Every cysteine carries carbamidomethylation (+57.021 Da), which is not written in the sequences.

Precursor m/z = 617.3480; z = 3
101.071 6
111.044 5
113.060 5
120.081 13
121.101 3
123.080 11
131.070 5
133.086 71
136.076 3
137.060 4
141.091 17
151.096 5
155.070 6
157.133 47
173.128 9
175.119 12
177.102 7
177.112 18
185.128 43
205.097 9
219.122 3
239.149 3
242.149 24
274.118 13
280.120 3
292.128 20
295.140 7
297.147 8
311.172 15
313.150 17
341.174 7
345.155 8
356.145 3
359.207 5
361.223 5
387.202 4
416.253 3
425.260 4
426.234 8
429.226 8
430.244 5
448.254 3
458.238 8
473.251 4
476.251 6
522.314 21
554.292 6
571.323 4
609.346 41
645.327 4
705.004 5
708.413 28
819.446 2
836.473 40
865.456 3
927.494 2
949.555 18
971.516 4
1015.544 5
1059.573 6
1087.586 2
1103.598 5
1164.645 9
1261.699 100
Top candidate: IAGFSIPSQIQVSPLHR
Assignment confidence: 99%
Modified residues: none; Chemical formula: C84H136N24O23; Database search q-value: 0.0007; From protein: Circadian input-output histidine kinase CikA (sll1353, P73519); Position in protein: 312-328
Fragment ions: y11 at 1261.699 | a2 at 157.133 | b2 at 185.128 | y5 at 609.346 | y7 at 836.473 | y6 at 708.413 | b3 at 242.149 | y4 at 522.314 | internal GFS at 292.128 | y8 at 949.555 | internal PSQ at 313.150 | Imm-F at 120.081 | internal GFS-H2O at 274.118 | y1 at 175.119 | internal GF at 205.097 | y10 at 1164.645 | b5-H2O at 458.238 | internal IPSQ at 426.234 | internal GF-CO at 177.102 | internal PSQ-H2O at 295.140 | b5 at 476.251 | Imm-Q at 101.071 | internal PSQIQ at 554.292 | b6-H2O at 571.323 | y3 at 425.260 | a5 at 448.254 | y7-NH3 at 819.446

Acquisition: Biological source: Synechocystis sp. PCC 6803. The study combined ribosome profiling and deep proteomics to identify nested genes in the cyanobacterium Synechocystis sp. PCC 6803. FLAG-tagged proteins, including nested-gene products and their host-gene products, with sfGFP-FLAG as control, were expressed from a rhamnose-inducible plasmid and subjected to anti-FLAG co-immunoprecipitation in triplicate. Recorded for this sample: strain: PCC 6803 wild type; material: cells; genotype: wild type carrying rhamnose-inducible FLAG-tagged protein plasmid; medium: CD medium, high-density cultivation; time: 24 h after rhamnose induction; extract: anti-FLAG co-immunoprecipitation eluate. Enzyme used for proteolysis: trypsin. The mass spectrometer was Q Exactive HF. These are deconvoluted peaks, so an ion of higher charge, the precursor included, can appear at its 1+ m/z.